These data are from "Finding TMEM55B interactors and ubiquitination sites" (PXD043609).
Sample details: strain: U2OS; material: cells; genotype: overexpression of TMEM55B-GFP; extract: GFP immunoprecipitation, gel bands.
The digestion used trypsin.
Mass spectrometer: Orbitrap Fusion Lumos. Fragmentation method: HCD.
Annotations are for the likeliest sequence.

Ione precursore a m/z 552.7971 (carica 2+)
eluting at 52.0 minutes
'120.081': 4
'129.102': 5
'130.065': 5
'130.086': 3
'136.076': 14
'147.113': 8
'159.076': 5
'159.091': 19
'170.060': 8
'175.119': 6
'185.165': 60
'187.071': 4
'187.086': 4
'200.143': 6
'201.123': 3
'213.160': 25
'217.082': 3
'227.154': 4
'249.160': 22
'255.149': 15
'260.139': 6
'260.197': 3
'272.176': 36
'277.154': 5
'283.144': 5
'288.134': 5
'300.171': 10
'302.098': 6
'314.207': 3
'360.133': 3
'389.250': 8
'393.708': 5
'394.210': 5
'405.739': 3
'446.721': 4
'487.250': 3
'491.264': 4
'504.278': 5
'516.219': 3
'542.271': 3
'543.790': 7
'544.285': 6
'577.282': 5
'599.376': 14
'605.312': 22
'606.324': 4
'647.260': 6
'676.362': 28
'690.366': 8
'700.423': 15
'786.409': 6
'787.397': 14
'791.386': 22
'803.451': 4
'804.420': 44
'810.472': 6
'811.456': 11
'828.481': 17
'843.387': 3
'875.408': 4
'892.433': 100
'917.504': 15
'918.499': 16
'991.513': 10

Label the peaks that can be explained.
y1	147.11
y4	491.26
y5	605.31
y6	791.39
y7	892.43
y7^2+	446.72
b2	213.16
b3	314.21
y1-18	129.10
y1-17	130.09
y7-17	875.41
y8-18^2+	487.25
a2	185.17
p-18^2+	543.79
p-17^2+	544.29
VT internal	201.12
TW-28 internal	260.14
TW internal	288.13
NNM internal	360.13
TWNN internal	516.22
immonium W	159.09

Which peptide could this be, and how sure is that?
LVTWNNMVK (high, 95%)

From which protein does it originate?
Protein dispatched homolog 1 (DISP1, Q96F81), residues 234 to 242.

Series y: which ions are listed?
y1, y4, y5, y6 and y7.

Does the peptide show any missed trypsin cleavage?
None present.